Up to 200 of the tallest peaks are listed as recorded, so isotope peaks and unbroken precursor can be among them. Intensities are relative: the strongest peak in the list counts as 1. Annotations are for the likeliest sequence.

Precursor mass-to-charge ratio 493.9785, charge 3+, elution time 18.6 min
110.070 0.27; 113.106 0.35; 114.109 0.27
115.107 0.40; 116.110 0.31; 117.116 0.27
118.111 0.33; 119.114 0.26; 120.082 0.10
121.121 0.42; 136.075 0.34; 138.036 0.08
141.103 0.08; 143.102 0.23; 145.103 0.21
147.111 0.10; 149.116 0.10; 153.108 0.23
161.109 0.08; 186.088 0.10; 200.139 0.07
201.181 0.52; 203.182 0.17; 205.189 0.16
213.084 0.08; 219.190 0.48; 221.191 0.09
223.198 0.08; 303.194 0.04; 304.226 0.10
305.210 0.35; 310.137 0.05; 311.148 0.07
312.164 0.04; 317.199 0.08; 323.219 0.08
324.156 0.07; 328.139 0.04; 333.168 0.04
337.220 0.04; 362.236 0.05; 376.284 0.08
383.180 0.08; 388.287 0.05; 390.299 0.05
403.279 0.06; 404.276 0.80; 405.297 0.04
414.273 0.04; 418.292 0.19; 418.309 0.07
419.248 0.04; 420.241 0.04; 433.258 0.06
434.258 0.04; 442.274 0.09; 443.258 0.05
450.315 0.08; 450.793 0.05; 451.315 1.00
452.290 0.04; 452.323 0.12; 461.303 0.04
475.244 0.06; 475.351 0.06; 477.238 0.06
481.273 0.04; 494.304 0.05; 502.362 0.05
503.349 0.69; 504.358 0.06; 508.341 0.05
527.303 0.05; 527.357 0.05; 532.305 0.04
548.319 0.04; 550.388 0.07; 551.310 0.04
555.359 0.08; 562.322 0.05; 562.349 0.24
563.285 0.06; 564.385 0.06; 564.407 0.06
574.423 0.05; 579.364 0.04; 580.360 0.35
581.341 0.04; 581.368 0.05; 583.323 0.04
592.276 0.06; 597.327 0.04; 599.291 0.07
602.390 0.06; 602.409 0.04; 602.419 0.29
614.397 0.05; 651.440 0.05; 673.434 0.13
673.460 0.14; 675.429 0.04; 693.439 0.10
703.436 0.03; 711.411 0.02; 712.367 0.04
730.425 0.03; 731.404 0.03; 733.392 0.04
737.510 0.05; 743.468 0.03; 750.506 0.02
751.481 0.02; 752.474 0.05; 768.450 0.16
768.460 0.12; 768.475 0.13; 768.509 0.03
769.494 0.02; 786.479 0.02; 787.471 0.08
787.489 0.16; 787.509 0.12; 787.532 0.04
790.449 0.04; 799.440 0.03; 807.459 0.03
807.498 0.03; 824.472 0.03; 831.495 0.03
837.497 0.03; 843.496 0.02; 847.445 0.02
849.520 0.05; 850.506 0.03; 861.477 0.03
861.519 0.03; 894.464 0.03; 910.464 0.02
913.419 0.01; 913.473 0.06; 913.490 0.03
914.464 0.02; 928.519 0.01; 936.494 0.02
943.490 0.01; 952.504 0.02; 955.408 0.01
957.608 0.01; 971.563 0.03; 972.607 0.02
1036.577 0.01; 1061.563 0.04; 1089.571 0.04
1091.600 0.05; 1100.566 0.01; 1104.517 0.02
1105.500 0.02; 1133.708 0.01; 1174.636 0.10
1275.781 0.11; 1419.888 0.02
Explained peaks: 451.315 y1 +K[iTRAQ8plex], 580.360 y2 +E, 693.439 y3 +L, 807.498 y4 +N, 404.276 b1 +[iTRAQ8plex]-V, 503.349 b2 +V, 602.419 b3 +V, 673.460 b4 +A, 787.489 b5 +N, 562.349 y2-H2O, 675.429 y3-H2O, 790.449 y4-NH3, 769.494 b5-H2O, 376.284 a1, 475.351 a2, 574.423 a3, 305.210 whole tag, 113.106 tag reporter, 114.109 tag reporter, 115.107 tag reporter, 116.110 tag reporter, 117.116 tag reporter, 118.111 tag reporter, 119.114 tag reporter, 121.121 tag reporter, 581.368 y2 M+1
Best match: [iTRAQ8plex]-VVVANLEK[iTRAQ8plex], probability 0.99
Modified residues: an iTRAQ 8-plex tag on the N-terminus and an iTRAQ 8-plex tag on K8
Theoretical neutral mass: 1478.9282 Da
Precursor error: -9.8 ppm
Source protein: Calcineurin-like phosphoesterase domain-containing protein (Ahy_B06g081635, A0A444YLN6)
Location: 328-335
Organism: Arachis hypogaea

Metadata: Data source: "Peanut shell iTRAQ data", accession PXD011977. Origin (species): Arachis hypogaea. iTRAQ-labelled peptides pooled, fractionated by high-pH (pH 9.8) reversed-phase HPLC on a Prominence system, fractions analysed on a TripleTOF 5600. Recorded for this sample: run type: fraction series; material: shell; extract: high-pH reversed-phase peptide fraction; itraq channels: mixed treatment conditions. The digest was prepared with trypsin. These spectra were measured on TripleTOF 5600.